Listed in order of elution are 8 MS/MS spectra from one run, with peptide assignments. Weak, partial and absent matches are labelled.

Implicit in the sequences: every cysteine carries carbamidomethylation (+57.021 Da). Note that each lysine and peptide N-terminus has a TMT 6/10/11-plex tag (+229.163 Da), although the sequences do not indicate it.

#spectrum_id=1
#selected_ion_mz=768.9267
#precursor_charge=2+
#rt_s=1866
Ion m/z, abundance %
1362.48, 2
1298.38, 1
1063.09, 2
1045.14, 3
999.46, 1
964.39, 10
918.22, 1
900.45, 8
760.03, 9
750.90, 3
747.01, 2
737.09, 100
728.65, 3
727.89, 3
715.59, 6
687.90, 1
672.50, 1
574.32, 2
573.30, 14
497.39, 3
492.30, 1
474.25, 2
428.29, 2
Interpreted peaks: p-H2O^2 at 760.03
Candidate: QAM[Oxidation]QEQLSK - 60% / M[Oxidation]FLNNPSIISR - 5%
More than one peptide fits the precursor and some of the fragments.

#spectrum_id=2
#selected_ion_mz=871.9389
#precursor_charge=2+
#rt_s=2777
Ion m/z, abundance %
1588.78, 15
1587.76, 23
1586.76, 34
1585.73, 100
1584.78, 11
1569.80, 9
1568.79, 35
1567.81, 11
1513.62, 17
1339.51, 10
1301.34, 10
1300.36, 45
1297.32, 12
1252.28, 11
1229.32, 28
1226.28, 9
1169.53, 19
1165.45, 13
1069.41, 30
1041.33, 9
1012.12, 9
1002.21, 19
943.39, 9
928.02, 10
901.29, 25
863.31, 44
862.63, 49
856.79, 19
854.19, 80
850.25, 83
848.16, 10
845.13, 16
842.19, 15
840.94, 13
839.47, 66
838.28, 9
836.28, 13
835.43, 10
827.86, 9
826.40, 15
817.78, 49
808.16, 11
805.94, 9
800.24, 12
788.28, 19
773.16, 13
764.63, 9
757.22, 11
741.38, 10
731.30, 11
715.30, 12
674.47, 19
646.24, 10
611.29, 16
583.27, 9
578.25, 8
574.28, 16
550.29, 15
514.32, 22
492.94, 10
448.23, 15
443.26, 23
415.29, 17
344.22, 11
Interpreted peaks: y6 at 578.25; y7 +Y at 741.38; y8 +T at 842.19; y11 +GGL at 1069.41; y12 +C at 1229.32; y13 +A at 1300.36; b2 +GG at 344.22; b3 +V at 443.26; b4 +A at 514.32; b5 +C at 674.47; b6 +G at 731.30; b7 +G at 788.28; b8 +L at 901.29; b10 +TY at 1165.45; b12 +SS at 1339.51; b15 +TAG at 1568.79; a3 at 415.29; a5 at 646.24; p-H2O^2 at 862.63; y13 13C at 1301.34; b15 13C at 1569.80
Candidate: GGVACGGLTYSSTAGR - 99%

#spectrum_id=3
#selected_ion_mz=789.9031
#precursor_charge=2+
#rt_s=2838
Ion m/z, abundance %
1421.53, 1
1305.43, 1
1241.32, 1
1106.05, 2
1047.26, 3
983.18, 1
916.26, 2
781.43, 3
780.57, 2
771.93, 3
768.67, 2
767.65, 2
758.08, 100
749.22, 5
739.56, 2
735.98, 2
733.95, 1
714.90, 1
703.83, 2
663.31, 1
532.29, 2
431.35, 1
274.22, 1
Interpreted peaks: y2 +VR at 274.22; y5 +LM[Oxidation]E at 663.31; y9 at 1047.26; b7 at 916.26
Candidate: NSTPSAELM[Oxidation]EVR - 90%

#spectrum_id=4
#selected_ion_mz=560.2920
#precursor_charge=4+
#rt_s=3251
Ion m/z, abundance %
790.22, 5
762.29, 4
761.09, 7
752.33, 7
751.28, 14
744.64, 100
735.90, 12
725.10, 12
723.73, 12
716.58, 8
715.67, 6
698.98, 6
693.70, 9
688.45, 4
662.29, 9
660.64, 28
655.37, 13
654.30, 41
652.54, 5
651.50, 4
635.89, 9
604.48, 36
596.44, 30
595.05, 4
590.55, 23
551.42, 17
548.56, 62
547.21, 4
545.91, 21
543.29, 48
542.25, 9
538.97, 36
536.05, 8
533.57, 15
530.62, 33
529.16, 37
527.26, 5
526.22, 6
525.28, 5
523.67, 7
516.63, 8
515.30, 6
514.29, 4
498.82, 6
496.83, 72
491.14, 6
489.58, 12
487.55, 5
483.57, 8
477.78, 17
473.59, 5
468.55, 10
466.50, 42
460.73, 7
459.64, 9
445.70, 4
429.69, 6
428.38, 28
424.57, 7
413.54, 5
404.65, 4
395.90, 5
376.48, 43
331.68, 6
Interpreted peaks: y4 at 428.38; y6 +PE at 654.30; y7 +P at 751.28; y10^2 +NCG at 542.25; y11^2 +P at 590.55; b4 at 688.45; b7^2 +HPH at 530.62; b9^2 +PN at 635.89; b10^3 +C at 477.78; b11^2 +G at 744.64; b11^3 at 496.83; b12^3 +P at 529.16; b14^3 +PE at 604.48; y6 13C at 655.37; y7 13C at 752.33
Candidate: YPVVHPHPNCGPPEPGVR - 90%

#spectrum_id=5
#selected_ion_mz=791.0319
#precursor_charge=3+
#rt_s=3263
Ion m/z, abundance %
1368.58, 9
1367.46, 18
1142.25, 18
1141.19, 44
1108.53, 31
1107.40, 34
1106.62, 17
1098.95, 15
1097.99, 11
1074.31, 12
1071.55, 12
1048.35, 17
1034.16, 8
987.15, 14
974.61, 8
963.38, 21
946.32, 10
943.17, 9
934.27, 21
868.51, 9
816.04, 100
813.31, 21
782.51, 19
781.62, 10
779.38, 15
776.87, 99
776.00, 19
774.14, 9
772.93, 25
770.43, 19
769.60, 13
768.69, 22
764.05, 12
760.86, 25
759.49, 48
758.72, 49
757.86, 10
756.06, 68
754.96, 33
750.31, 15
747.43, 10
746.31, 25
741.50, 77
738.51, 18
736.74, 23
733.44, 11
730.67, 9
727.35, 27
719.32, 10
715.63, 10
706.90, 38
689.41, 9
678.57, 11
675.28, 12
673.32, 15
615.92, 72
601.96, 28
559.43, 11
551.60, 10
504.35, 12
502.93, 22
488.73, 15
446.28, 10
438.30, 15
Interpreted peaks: y6 at 741.50; y12 at 1367.46; y16^2 at 963.38; b2 +SE at 446.28; b3 +L at 559.43; b4 +C at 719.32; b5^2 +R at 438.30; b6^2 +E at 502.93; b8^2 +PE at 615.92; b11^2 +PTS at 758.72; b12^2 +D at 816.04; b14^2 +TC at 946.32; b16^2 +GF at 1048.35; b17^2 +T at 1098.95; b7^2 or y14^3 at 551.60; y12 13C at 1368.58
Candidate: SELCREPEPTSDTCGFTR - 99%

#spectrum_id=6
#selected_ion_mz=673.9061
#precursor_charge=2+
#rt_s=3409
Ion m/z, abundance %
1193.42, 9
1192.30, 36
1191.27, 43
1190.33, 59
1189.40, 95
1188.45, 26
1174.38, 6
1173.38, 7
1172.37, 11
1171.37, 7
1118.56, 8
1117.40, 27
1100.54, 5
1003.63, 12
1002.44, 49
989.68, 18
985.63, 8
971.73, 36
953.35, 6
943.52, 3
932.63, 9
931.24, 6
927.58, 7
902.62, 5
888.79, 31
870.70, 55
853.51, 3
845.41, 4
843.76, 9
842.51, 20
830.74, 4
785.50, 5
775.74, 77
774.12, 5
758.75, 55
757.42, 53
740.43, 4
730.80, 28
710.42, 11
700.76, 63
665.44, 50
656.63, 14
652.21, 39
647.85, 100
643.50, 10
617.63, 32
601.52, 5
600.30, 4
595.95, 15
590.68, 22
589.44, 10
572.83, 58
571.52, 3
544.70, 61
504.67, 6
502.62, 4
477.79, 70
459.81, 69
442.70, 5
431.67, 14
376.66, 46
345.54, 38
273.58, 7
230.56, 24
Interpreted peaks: y1 +K at 376.66; y2 +T at 477.79; y3 +I at 590.68; y4 +G at 647.85; y5 +Q at 775.74; y6 +I at 888.79; b1 +D at 345.54; b4 +NIQ at 700.76; b6 +GI at 870.70; b7 +T at 971.73; a2 at 431.67; a3 at 544.70
Candidate: DNIQGITK - 90%

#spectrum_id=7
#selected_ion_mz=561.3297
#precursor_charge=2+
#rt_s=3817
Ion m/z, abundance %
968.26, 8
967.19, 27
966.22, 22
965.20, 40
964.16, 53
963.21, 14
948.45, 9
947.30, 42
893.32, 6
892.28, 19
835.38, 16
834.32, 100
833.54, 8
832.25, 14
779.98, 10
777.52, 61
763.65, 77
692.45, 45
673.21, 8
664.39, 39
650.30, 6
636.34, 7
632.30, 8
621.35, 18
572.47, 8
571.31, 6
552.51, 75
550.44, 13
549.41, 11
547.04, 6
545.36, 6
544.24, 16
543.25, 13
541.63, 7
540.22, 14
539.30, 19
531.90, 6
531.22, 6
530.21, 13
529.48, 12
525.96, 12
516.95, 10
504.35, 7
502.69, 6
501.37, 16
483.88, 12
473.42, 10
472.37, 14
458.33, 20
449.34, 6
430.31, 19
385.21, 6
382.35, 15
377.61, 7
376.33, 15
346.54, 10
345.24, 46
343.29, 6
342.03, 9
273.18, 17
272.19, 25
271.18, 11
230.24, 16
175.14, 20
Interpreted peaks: y1 +R at 175.14; y5 at 501.37; y6 +Y at 664.39; y7 +I at 777.52; b1 +D at 345.24; b2 +I at 458.33; b3 +Y at 621.35; b4 +A at 692.45; b5 +A at 763.65; y2-NH3 at 271.18; y4 or a2 at 430.31; p-H2O^2 at 552.51
Candidate: DIYAAAIR - 99%

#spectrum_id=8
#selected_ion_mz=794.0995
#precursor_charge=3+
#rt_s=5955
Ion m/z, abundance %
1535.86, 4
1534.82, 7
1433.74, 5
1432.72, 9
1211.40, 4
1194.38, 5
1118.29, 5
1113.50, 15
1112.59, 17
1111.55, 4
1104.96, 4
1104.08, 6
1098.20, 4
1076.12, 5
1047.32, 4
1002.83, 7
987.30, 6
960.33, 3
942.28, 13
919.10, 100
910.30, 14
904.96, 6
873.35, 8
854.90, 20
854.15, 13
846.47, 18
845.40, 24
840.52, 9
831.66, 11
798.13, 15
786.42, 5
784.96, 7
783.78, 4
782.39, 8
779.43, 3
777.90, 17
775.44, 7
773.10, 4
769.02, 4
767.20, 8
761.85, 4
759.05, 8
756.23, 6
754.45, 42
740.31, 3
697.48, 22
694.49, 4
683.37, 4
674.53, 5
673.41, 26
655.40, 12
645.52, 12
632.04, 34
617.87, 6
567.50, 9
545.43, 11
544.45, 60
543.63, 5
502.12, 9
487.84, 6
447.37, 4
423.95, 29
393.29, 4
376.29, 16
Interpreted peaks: y1 +K at 376.29; y2 +A at 447.37; y3 +P at 544.45; y4 +E at 673.41; y5 +I at 786.42; y6 +S at 873.35; y12 at 1534.82; b4^2 at 423.95; b6^2 +GV at 502.12; b7^2 +M at 567.50; b8^2 +E at 632.04; b9^2 +M at 697.48; b10^2 +N at 754.45; b11^2 +S at 798.13; b12^2 +I at 854.90; b13^2 +E at 919.10; y4-H2O at 655.40; y12-H2O^2 at 759.05; b12-H2O^2 at 845.40; y3 13C at 545.43; y4 13C at 674.53; y12 13C at 1535.86
Candidate: SGKDGVMEMNSIEPAK - 99%

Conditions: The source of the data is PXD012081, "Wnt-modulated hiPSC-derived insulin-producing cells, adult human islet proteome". Derived from Homo sapiens. Conditions of this sample: run type: fraction series; material: hiPSC-derived pancreatic endocrine cells and adult pancreatic islets (mixed in TMT pool); extract: basic pH reversed-phase peptide fraction. Cleavage enzyme: trypsin. Peptides were fragmented with CID and the spectra were recorded on Orbitrap Fusion. Low-resolution MS/MS; allow 0.5 m/z on fragment masses.